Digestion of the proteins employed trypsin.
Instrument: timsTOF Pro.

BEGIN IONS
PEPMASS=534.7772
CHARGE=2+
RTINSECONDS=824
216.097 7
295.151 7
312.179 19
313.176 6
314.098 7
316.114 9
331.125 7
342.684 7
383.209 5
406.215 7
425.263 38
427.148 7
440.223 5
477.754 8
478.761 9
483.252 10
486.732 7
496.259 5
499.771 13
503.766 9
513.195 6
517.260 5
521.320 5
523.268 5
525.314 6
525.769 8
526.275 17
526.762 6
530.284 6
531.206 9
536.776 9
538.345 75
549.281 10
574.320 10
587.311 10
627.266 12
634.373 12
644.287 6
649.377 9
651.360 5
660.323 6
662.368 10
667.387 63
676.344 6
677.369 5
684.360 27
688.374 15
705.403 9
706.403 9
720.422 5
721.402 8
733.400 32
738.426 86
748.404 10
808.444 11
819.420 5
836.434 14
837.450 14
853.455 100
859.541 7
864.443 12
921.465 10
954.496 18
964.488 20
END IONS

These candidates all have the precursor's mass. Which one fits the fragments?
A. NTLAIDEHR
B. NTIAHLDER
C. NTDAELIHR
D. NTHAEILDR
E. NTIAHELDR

The answer is NTDAELIHR, option C.

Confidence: 0.99
Assigned peaks: 312.179: y2, 425.263: y3, 538.345: y4, 667.387: y5, 738.426: y6, 853.455: y7, 954.496: y8, 477.754: y8^2, 216.097: b2, 331.125: b3, 531.206: b5, 644.287: b6, 295.151: y2-NH3, 521.320: y4-NH3, 649.377: y5-H2O, 720.422: y6-H2O, 721.402: y6-NH3, 836.434: y7-NH3, 314.098: b3-NH3, 513.195: b5-H2O, 627.266: b6-NH3, 525.769: precursor-H2O^2, 316.114: int DAE